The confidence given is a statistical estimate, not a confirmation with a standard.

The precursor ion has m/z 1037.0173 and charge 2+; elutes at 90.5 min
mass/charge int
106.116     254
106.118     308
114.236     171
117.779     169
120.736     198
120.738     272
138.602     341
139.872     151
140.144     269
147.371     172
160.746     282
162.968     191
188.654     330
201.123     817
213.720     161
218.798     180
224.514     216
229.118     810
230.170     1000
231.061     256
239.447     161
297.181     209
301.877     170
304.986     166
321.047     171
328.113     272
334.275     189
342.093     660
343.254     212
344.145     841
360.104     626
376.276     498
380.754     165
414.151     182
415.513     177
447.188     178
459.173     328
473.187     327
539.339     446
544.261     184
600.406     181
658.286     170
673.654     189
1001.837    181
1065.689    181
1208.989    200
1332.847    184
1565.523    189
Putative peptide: VEDDLIVFPDDFEYK(tmt) 60%
Fragment annotation: 376.276 = y_1, 539.339 = y_2, 229.118 = b_2, 344.145 = b_3, 459.173 = b_4, 201.123 = a_2, 328.113 = internal PDD, 342.093 = internal EDD-H2O, 360.104 = internal EDD, 473.187 = internal EDDL, 230.170 = cleaved tag

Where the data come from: Derived from Drosophila melanogaster. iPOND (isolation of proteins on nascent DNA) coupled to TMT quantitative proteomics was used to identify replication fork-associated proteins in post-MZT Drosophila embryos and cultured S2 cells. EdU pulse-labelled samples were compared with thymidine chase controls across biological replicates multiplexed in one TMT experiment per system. Digested with trypsin. Ions fragmented via HCD.